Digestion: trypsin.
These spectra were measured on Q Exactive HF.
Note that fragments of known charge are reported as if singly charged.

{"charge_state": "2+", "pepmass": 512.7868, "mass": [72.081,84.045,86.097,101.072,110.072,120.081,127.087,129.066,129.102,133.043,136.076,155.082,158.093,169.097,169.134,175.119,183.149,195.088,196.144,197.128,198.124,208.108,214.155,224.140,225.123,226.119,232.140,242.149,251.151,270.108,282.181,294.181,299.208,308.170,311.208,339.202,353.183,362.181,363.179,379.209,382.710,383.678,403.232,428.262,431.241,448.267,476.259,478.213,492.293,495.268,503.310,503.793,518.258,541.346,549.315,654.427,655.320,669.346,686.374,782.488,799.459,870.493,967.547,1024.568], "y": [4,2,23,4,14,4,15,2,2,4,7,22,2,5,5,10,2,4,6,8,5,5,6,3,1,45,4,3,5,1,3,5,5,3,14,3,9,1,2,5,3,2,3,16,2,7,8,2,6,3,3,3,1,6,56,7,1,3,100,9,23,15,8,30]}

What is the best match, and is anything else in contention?
GPALHGLFGR - 0.99

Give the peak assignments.
y1 +R: 175.119
y2 +G: 232.140
y3 +F: 379.209
y4 +L: 492.293
y5 +G: 549.315
y6 +H: 686.374
y7 +L: 799.459
y8 +A: 870.493
y9 +P: 967.547
b2 +GP: 155.082
b3 +A: 226.119
b4 +L: 339.202
b5 +H: 476.259
y1-NH3: 158.093
y3-NH3: 362.181
y6-NH3: 669.346
b3-H2O: 208.108
a2: 127.087
a3: 198.124
a4: 311.208
a5: 448.267
p: 1024.568
internal PA: 169.097
internal HG: 195.088
internal LH: 251.151
internal PAL: 282.181
internal LHG: 308.170
imm(L/I): 86.097
imm(H): 110.072
imm(F): 120.081

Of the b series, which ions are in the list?
b2, b3, b4 and b5.

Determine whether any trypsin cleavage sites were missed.
None present.

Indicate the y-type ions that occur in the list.
y1, y2, y3, y4, y5, y6, y7, y8 and y9.

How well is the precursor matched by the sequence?
The calculated value is m/z 512.7880, and the resulting error is -2.3 ppm.